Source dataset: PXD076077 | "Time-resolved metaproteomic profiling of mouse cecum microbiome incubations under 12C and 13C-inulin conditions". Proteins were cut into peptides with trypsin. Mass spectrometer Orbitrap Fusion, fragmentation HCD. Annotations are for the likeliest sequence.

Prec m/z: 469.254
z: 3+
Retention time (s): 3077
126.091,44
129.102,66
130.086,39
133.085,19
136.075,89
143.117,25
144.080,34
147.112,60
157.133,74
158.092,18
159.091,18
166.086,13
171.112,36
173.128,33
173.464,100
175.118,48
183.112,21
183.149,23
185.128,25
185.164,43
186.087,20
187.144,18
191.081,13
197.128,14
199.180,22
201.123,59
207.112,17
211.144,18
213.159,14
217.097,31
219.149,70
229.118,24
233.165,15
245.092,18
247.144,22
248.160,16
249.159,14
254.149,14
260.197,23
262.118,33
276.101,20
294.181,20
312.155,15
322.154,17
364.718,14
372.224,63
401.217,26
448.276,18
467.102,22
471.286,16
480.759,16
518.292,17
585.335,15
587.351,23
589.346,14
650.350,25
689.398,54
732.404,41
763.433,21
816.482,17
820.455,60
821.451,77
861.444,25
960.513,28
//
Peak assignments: y1-H2O (129.10), y1-NH3 (130.09), y1 (147.11), b2-NH3 (245.09), y2 (248.16), b2 (262.12), y4 (448.28), y8^2 (480.76), y5 (585.34), y6 (732.40), y7 (861.44), y8 (960.51)
Sequences that fit:
1) FNAIVEFHSLTK | 99%
Modified residues: none | Chemical formula: C66H100N16O18 | Calculated monoisotopic mass: 1404.7402 Da | Matched intensity: 19% | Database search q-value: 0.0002 | Measured neutral mass: 1404.740 Da | Residues whose order the peaks leave open: F1-N2, A3-I4, S9-L10